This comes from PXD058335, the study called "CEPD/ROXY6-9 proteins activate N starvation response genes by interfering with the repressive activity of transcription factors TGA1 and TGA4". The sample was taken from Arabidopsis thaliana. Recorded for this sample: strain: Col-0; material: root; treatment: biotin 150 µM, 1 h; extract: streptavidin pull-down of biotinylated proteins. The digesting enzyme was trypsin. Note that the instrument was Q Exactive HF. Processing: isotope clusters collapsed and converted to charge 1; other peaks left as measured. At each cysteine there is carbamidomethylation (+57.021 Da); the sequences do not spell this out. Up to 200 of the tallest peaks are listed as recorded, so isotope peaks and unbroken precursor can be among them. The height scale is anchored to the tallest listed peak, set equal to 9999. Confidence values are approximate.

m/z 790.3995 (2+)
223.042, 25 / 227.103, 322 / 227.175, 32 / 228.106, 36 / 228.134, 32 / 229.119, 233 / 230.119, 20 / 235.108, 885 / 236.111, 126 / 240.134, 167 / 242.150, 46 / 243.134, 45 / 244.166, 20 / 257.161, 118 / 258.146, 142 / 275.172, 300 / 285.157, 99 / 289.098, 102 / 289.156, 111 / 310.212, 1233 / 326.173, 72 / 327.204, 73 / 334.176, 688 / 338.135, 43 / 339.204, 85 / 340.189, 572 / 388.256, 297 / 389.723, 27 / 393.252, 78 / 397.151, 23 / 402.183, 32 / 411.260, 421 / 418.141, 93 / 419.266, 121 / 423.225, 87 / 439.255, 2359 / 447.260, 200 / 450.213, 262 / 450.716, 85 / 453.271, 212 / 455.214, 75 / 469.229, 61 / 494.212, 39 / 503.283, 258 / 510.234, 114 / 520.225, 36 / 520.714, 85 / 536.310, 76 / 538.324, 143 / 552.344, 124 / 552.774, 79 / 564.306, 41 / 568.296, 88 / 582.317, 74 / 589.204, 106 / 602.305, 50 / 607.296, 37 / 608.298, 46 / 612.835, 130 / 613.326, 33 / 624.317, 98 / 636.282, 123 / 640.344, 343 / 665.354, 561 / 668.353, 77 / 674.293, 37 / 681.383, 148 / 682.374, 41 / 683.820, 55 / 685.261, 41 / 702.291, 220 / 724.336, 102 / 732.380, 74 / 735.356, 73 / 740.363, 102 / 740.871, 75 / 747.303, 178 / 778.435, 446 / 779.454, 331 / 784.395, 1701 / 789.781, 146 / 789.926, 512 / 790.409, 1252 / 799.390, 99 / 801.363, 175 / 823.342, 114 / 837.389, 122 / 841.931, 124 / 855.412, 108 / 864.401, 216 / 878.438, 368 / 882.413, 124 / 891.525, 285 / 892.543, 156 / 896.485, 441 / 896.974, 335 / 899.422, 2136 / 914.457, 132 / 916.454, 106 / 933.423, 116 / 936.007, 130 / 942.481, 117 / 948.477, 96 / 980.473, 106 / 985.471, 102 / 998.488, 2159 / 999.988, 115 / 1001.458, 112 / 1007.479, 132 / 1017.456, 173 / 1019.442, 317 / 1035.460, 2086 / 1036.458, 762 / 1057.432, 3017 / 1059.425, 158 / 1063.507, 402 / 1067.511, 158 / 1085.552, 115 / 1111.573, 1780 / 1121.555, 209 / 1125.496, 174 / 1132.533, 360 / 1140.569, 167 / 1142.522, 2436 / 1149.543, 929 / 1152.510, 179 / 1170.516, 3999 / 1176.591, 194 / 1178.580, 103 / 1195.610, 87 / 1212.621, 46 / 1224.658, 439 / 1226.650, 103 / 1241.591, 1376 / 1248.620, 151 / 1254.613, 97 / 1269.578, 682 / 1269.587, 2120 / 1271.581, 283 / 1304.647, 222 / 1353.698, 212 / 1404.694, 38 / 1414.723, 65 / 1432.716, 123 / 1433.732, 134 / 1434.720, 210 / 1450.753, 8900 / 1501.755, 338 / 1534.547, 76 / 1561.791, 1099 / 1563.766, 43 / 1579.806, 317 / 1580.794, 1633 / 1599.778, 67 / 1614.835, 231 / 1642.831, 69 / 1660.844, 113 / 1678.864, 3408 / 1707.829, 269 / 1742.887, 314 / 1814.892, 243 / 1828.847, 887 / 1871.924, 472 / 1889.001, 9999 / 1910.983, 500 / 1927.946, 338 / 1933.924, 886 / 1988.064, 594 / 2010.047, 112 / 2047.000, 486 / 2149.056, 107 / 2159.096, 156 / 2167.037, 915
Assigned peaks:
275.172 → y(2) +QK
388.256 → y(3) +I
503.283 → y(4) +D
640.344 → y(5) +H
784.395 → y(7) +GS
899.422 → y(8) +D
450.213 → y(8)++
998.488 → y(9) +V
1111.573 → y(10) +L
1224.658 → y(11) +I
612.835 → y(11)++
1353.698 → y(12) +E
1450.753 → y(13) +P
227.103 → b(2) +EP
469.229 → b(4) +EI
582.317 → b(5) +L
681.383 → b(6) +V
257.161 → y(2)-H2O
258.146 → y(2)-NH3
980.473 → y(9)-H2O
668.353 → y(12)-H2O++
1433.732 → y(13)-NH3
338.135 → b(3)-H2O
564.306 → b(5)-H2O
1579.806 → precursor
340.189 → internal-PEI
453.271 → internal-PEIL
228.106 → b(2) iso1
450.716 → y(8)++ iso1
Possible identities:
  EPEILVDGSHDIQK (99%)
PTMs: none; Formula: C68H110N18O25; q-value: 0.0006; Precursor neutral mass: 1578.784 Da; Peptide ends: one end was not made by the enzyme; Stretches of unproven order: G8-S9, Q13-K14